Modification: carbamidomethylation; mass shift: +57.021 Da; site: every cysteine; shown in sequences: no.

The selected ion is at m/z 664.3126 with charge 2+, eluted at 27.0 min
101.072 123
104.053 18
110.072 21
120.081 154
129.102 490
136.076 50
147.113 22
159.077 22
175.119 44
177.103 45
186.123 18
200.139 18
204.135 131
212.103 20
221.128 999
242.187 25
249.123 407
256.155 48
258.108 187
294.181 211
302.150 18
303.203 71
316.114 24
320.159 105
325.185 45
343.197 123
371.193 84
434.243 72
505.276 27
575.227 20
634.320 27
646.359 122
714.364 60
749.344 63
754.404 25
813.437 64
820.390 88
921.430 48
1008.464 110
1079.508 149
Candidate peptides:
* TFASTADEAMVGK | 0.99
Elemental formula: C56H90N14O21S
Precursor mass error: -1.4 ppm
Backbone bonds with an ion: 11 of 12
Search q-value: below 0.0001
Residues whose order the peaks leave open: T1-F2
Explained peaks: y1 = 147.113, y2 = 204.135, y3 = 303.203, y4 = 434.243, y5 = 505.276, y6 = 634.320, y7 = 749.344, y8 = 820.390, y9 = 921.430, y10 = 1008.464, y11 = 1079.508, b2 = 249.123, b3 = 320.159, y1-H2O = 129.102, y2-H2O = 186.123, b3-H2O = 302.150, a2 = 221.128, internal AS = 159.077, internal ADE = 316.114, immonium M = 104.053, immonium F = 120.081

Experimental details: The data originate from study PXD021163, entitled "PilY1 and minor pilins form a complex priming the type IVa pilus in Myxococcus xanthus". This sample is of Myxococcus xanthus DK 1622 origin. Experimental condition: strain: DK1622 derivative. The digest was prepared with trypsin. Instrument | Q Exactive.